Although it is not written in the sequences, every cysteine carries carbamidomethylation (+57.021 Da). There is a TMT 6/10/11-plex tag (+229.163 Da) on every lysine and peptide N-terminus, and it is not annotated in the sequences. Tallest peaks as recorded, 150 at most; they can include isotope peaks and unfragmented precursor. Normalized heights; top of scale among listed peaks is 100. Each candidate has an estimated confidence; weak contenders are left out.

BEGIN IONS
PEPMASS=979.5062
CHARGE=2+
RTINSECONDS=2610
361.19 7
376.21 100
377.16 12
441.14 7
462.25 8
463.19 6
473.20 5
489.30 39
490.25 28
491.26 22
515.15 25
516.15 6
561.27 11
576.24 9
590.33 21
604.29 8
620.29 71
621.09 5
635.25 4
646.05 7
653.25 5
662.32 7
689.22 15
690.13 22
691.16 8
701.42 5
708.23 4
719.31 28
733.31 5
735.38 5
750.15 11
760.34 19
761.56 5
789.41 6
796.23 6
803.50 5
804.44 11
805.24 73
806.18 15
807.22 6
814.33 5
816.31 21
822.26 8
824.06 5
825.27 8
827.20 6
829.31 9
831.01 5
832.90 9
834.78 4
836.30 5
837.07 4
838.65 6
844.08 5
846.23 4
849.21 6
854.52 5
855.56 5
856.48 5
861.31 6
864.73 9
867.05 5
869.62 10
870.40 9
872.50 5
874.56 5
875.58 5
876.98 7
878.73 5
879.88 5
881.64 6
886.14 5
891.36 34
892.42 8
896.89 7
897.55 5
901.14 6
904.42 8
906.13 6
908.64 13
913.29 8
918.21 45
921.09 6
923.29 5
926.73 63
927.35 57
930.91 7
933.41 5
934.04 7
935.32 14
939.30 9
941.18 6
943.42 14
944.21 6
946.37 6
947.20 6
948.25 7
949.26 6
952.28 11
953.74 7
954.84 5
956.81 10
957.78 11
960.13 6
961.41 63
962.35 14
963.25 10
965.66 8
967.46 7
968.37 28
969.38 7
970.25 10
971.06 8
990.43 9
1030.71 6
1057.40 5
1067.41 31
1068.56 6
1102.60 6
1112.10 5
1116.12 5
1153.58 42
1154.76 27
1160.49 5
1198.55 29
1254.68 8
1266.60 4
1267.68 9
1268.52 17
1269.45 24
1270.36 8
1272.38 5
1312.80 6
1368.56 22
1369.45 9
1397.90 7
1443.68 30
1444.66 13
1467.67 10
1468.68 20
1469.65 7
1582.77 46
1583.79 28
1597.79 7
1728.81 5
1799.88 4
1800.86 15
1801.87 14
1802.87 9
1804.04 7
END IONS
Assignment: MEAEDYVMAVVDK, near certain
Mods: only the fixed ones | Formula: C80[13C]8H142N16[15N]2O27S2 | Calculated monoisotopic mass: 1956.9942 Da | Bonds covered: 12 of 12 | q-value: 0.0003 | Species: Homo sapiens | Residues the ladder does not order: none
What each peak is:
- y1, 376.21
- b5, 805.24
- b12, 1582.77
- y8, 1153.58
- y6, 891.36
- b7, 1067.41
- b8, 1198.55
- b6, 968.37
- b12 iso1, 1583.79
- y8 iso1, 1154.76
- b9, 1269.45
- b10, 1368.56
- y2, 491.26
- b4, 690.13
- y3, 590.33
- y11, 1468.68
- y5, 760.34
- y9, 1268.52
- b5 iso1, 806.18
- y1 iso1, 377.16
- b3, 561.27
- b11, 1467.67
- parent-H2O++, 970.25
- b10 iso1, 1369.45
- y7, 990.43
- b4 iso1, 691.16
- b9 iso1, 1270.36
- y6 iso1, 892.42
- a2, 462.25
- y12, 1597.79
- b6 iso1, 969.38
- y11 iso1, 1469.65
- a4, 662.32
- b1, 361.19
- b7 iso1, 1068.56

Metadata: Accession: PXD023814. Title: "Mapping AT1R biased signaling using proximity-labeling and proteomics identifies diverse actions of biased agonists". The biological material was derived from Homo sapiens. Experimental condition: material: cells (streptavidin-enriched proximity-labeled proteins); genotype: doxycycline-inducible AT1R-APEX overexpression; extract: biotin-streptavidin enrichment; method: TMT multiplexed labeling, Orbitrap. The protease used was trypsin. MS/MS fragmentation: CID. Fragment tolerance: 0.5 m/z.